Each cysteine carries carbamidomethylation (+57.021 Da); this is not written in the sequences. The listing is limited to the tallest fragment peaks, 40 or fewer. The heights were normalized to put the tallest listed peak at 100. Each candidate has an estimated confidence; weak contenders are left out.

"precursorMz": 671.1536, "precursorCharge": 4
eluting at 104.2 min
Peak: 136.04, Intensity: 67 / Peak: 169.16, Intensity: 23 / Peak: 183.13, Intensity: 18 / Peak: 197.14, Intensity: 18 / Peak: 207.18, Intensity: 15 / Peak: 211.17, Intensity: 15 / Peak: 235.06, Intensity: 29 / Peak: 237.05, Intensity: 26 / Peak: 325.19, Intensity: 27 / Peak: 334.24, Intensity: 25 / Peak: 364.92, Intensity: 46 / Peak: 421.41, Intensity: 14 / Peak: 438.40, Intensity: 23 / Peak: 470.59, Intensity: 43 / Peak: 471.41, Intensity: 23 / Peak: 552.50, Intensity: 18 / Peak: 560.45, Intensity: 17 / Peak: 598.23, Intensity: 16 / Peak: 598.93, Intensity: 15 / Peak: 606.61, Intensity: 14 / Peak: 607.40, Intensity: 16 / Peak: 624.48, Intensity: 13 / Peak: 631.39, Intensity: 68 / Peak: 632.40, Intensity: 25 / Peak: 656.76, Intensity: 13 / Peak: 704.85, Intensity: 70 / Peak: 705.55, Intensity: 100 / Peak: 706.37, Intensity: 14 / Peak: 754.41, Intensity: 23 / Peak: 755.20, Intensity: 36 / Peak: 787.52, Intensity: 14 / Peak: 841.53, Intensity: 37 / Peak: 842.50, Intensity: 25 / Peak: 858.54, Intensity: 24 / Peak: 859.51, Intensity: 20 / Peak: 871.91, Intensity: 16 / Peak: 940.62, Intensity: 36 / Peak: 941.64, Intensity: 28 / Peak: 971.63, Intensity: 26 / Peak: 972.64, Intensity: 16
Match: VHPLIAPIVYAVPVQLLAYHVAVAK
Match confidence: likely, 70%
Other possibilities: VHPLIAPLVYAVPVQLLAYHVAVAK [long shot, 25%]
The sequence fits with Ile and with Leu.
Fragment annotation for the leading candidate:
Y immonium: 136.04
b2: 237.05
b3: 334.24
b7²⁺: 364.92
b8²⁺: 421.41
y13³⁺: 470.59
b10²⁺: 552.50
b5: 560.45
y6: 624.48
b6: 631.39
b6 iso1: 632.40
y12²⁺: 656.76
y13²⁺: 704.85
y14²⁺: 754.41
y7: 787.52
b8: 841.53
b8 iso1: 842.50
y8: 858.54
y16²⁺: 871.91
b9: 940.62
y9: 971.63
y9 iso1: 972.64

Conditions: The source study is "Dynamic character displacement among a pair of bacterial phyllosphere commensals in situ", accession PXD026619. Species listed for the study: Rhizobium sp. Leaf68 and Sphingomonas sp. Leaf257. Digestion protease: trypsin. Instrument and fragmentation method: Orbitrap Fusion, HCD. MS2 resolution: low (0.5 m/z tolerance).